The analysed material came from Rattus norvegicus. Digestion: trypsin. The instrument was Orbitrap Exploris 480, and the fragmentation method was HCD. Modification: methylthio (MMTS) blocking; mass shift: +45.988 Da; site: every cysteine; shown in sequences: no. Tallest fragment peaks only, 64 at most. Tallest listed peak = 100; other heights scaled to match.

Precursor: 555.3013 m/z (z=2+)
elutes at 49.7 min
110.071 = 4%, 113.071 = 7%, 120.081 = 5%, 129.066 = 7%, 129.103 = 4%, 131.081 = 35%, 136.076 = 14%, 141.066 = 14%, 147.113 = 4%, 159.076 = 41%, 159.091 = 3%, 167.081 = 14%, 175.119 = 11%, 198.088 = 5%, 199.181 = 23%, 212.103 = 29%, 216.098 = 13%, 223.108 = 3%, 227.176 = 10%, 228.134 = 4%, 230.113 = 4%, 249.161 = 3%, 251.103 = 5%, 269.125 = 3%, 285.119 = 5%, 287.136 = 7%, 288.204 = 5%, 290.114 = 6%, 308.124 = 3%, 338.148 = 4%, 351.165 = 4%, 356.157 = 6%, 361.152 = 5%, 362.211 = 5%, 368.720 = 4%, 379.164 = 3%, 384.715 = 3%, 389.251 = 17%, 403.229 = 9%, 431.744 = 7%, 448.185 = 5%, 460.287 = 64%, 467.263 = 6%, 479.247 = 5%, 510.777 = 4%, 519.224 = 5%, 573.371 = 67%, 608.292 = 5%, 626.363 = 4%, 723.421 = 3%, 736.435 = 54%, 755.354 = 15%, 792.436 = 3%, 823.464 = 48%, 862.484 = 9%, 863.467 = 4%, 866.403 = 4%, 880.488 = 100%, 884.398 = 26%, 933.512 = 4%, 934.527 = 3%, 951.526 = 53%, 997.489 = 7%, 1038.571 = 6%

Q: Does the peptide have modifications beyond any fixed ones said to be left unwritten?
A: Negative.

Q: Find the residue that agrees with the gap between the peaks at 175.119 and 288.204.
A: Observed difference: 113.085. Matching residue: leucine or isoleucine (L/I). Residue mass: 113.084.

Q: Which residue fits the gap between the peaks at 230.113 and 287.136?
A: With a residue mass of 57.021, glycine (G) matches the gap of 57.023.

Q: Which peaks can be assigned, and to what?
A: 175.12 (y1 +R); 288.20 (y2 +I); 389.25 (y3 +T); 460.29 (y4 +A); 573.37 (y5 +I); 736.44 (y6 +Y); 368.72 (y6^2); 823.46 (y7 +S); 880.49 (y8 +G); 951.53 (y9 +A); 159.08 (b2 +AS); 230.11 (b3 +A); 287.14 (b4 +G); 403.23 (y7-H2O^2); 862.48 (y8-H2O); 863.47 (y8-NH3); 431.74 (y8-H2O^2); 933.51 (y9-H2O); 467.26 (y9-H2O^2); 510.78 (y10-H2O^2); 141.07 (b2-H2O); 212.10 (b3-H2O); 269.13 (b4-H2O); 356.16 (b5-H2O); 519.22 (b6-H2O); 131.08 (a2); 129.07 (int AG); 198.09 (int SAG-H2O); 216.10 (int SAG); 223.11 (int SY-CO); 251.10 (int SY); 290.11 (int GSY-H2O); 308.12 (int GSY); 379.16 (int AGSY); 136.08 (imm Y)

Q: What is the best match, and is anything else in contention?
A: ASAGSYIATIR
ID confidence: high
Runners-up: -

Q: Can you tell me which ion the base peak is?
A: Ion y8 is the peak at m/z 880.488: the last 8 residues (GSYIATIR), charge 1+.

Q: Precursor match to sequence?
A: The deviation from the calculated m/z of 555.3011 is +0.3 ppm.

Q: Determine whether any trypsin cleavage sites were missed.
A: None.

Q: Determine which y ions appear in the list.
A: y1, y2, y3, y4, y5, y6, y7, y8 and y9.